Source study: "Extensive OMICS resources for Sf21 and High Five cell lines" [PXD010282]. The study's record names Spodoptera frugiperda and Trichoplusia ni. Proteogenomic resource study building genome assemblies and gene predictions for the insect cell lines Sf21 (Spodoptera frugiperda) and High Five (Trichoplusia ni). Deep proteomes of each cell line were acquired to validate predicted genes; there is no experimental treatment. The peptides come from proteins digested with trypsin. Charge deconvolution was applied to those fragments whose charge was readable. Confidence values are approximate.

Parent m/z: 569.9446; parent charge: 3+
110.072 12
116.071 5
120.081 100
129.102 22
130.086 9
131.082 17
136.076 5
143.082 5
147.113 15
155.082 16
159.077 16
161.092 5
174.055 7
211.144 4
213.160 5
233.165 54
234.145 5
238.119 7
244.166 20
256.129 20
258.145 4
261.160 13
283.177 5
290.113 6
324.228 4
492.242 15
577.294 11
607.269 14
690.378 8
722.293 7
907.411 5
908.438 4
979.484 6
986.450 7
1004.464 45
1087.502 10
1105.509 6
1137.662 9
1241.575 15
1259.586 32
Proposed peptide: FLSTPGTPGKDN[+0.9840]GNSSK
Certainty: 98%
Modifications: deamidation on N12
Formula: C72H114N20O28
Theoretical neutral mass: 1706.8111 Da
Share of listed intensity explained: 80%
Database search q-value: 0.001
Source protein: Transcription elongation factor (LOC118273714, A0A2H1WPL0)
Location: 80-96
Neutral mass: 1706.812 Da
Order not fixed by the main ion series: F1-L2, S3-T4, P5-G6, G9-K10, G13-N14
Fragment matches: 120.081 Imm-F, 129.102 y1-H2O, 130.086 y1-NH3, 131.082 internal GT-CO, 147.113 y1, 155.082 internal PG, 159.077 internal GT, 161.092 y3++, 233.165 a2, 234.145 y2, 238.119 internal TPG-H2O, 256.129 internal TPG, 261.160 b2, 283.177 internal PGK, 492.242 y5, 607.269 y6, 722.293 y7, 907.411 y9, 986.450 y10-H2O, 1004.464 y10, 1087.502 y11-H2O, 1105.509 y11, 1241.575 y13-H2O, 1259.586 y13